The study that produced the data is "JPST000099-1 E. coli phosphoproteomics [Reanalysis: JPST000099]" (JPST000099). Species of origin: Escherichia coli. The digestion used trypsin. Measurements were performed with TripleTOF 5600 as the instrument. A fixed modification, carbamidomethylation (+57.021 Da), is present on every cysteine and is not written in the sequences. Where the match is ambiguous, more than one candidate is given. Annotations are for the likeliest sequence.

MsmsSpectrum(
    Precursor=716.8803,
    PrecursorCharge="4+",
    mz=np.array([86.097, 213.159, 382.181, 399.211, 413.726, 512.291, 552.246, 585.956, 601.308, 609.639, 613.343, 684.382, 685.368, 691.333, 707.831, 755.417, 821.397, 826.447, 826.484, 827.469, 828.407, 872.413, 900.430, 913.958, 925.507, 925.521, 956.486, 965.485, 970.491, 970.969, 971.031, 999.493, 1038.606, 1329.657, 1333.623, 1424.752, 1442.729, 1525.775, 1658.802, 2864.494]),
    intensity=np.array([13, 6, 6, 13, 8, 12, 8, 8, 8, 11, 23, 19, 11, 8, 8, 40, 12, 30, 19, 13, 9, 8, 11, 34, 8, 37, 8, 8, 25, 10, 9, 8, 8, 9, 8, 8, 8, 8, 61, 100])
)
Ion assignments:
- 86.097: imm(L/I)
- 213.159: int IV
- 382.181: y3-NH3
- 399.211: y3
- 413.726: y8²⁺
- 512.291: y4
- 585.956: b14³⁺
- 601.308: b9²⁺
- 609.639: b15³⁺
- 613.343: y5
- 684.382: y6
- 691.333: b5
- 755.417: y7
- 821.397: b13-NH3²⁺
- 826.447: y8
- 828.407: b6
- 913.958: b15²⁺
- 925.521: y9
- 970.491: b16²⁺
- 1038.606: y10
- 1329.657: b10
- 1442.729: b11
- 1525.775: b12-H2O
- 1658.802: b13
- 2864.494: prec
Ranking:
- ERYELHHHVQITDPAIVAAATLSHR - firm, 99%
Modified residues: none
Calculated monoisotopic mass: 2863.4842 Da
Cleavages seen: 15 of 24
From protein: Chaperone protein ClpB (clpB, P63285)
Location: 355-379
Organism: Escherichia coli
Neutral mass: 2863.492 Da